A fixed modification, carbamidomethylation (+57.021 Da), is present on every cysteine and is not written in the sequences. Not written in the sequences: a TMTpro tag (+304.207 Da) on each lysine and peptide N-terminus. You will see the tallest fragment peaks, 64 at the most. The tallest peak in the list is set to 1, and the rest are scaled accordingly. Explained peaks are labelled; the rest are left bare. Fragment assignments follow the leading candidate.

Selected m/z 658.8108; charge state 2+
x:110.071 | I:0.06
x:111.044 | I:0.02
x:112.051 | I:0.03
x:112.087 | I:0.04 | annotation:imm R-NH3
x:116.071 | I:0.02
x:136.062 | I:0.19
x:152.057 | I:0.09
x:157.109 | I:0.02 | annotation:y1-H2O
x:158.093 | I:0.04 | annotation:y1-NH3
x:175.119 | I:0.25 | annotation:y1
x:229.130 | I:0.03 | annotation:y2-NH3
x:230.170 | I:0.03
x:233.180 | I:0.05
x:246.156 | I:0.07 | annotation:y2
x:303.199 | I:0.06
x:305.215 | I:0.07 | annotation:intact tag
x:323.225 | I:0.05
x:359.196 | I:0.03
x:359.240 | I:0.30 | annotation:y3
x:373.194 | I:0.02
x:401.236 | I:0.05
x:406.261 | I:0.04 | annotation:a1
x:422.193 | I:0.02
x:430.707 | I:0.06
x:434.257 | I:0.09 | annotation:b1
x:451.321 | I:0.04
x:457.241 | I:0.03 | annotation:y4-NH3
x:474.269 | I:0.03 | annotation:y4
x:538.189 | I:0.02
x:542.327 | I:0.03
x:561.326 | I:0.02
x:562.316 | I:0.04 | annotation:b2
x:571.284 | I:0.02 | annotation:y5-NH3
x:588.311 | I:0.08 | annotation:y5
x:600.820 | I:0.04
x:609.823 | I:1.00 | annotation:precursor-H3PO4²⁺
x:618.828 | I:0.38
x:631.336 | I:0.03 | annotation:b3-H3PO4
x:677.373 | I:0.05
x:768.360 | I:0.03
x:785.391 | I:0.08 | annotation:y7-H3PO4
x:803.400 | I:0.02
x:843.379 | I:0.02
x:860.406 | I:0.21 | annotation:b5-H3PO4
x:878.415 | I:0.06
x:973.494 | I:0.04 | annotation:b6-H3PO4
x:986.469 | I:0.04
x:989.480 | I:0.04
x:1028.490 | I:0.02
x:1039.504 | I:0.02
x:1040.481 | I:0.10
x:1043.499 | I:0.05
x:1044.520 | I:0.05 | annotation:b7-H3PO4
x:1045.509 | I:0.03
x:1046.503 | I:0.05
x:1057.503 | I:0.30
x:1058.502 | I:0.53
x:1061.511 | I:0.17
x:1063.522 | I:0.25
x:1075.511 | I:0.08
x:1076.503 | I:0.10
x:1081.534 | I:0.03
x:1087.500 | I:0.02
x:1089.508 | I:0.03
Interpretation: EQS[+79.9663]NDIAR [99%]
Modifications: phosphorylation on S3
Molecular formula: C44[13C]7H87N14[15N]2O22P
Precursor error: -1.8 ppm
Bonds covered: 7 of 7
From protein: Chromobox protein homolog 5 (CBX5, P45973)

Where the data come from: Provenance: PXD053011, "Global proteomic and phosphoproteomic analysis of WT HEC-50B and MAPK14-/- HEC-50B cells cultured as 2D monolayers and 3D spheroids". This one is from Homo sapiens. Recorded for this sample: strain: HEC-50B; material: cells; time: 12 days culture; extract: phosphopeptides (Fe-NTA enrichment); mixed conditions: wild type and MAPK14 knockout, 2D monolayer and 3D spheroid; fraction: 2. Protein digestion was performed with trypsin. Spectra from Orbitrap Exploris 480, fragmentation method HCD.